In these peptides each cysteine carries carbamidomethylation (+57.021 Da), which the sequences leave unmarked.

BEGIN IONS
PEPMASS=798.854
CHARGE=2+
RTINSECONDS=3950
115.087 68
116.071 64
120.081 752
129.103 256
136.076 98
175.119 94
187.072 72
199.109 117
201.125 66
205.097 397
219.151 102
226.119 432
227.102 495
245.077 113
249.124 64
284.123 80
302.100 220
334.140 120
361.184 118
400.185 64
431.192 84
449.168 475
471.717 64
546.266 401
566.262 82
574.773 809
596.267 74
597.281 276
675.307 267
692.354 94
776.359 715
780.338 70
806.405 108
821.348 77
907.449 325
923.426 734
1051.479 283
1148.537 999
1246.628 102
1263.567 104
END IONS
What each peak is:
1148.537,y10
574.773,y10²⁺
120.081,immonium F
923.426,y8
776.359,y7
449.168,b4
226.119,internal-PQ
546.266,y5
205.097,b2
1051.479,y9
675.307,y6
302.100,internal-GED
334.140,b3
361.184,y3
245.077,internal-ED
1263.567,y11
175.119,y1
566.262,y10-NH3²⁺
821.348,b7
187.072,internal-GE
249.124,internal-FT
Top hit: FGEDPQFTEGQGER
Confidence in the match: confident, 99%
Mods: none
Chemical formula: C68H97N19O26
Calculated monoisotopic mass: 1595.6852 Da
Matched intensity: 74%
Bond coverage: 10 of 13
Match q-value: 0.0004
Neutral mass: 1595.693 Da

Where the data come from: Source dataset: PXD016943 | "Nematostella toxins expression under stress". The specimen is from Nematostella vectensis. Protease: trypsin. Instrument: Q Exactive; fragmentation: HCD.